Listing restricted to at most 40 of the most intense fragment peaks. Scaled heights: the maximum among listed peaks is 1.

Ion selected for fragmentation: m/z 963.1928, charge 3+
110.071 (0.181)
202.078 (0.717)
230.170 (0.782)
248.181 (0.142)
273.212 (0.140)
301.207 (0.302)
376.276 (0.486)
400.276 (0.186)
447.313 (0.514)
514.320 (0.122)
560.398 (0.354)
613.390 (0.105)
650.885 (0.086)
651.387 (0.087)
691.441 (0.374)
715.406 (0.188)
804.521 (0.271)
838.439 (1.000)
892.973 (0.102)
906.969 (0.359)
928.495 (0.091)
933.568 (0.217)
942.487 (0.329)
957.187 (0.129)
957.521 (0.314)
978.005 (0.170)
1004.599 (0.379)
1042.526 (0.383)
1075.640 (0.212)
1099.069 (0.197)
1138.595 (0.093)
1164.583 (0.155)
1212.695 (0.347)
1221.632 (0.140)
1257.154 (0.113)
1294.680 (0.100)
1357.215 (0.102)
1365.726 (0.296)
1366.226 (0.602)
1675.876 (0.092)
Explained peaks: 376.28 = y1; 447.31 = y2; 560.40 = y3; 691.44 = y4; 804.52 = y5; 933.57 = y6; 1004.60 = y7; 1075.64 = y8; 1212.70 = y9; 301.21 = b1; 400.28 = b2; 514.32 = b3; 613.39 = b4; 650.89 = b8(2+); 715.41 = b9(2+); 1675.88 = b11; 838.44 = b11(2+); 906.97 = b12(2+); 942.49 = b13(2+); 978.01 = b14(2+); 1042.53 = b15(2+); 1099.07 = b16(2+); 1164.58 = b17(2+); 273.21 = a1; 957.19 = p-H2O(3+); 957.52 = p-NH3(3+); 110.07 = Imm-H; 230.17 = whole tag; 651.39 = b8(2+) isotope
Candidates:
  (tmt)-AVNVNSK(tmt)EEMDHAAELMIAK(tmt) - 99%
Modifications: a TMT 6/10/11-plex tag on the N-terminus, a TMT 6/10/11-plex tag on K7 and a TMT 6/10/11-plex tag on K20 | Calculated mass: 2886.5552 Da | Explained intensity: 77% | Backbone bonds with an ion: 15 of 19 | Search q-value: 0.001 | Observed mass: 2886.557 Da | Residues the ladder does not order: N5-E8, M10-D11

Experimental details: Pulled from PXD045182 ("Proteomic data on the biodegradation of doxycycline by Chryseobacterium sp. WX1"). Species sampled: Chryseobacterium sp. P567. The sample: strain: WX1; material: cells; time: 24 h; medium: doxycycline degradation medium. Digestion protease: trypsin. Run on Orbitrap Exploris 480, fragmented with HCD.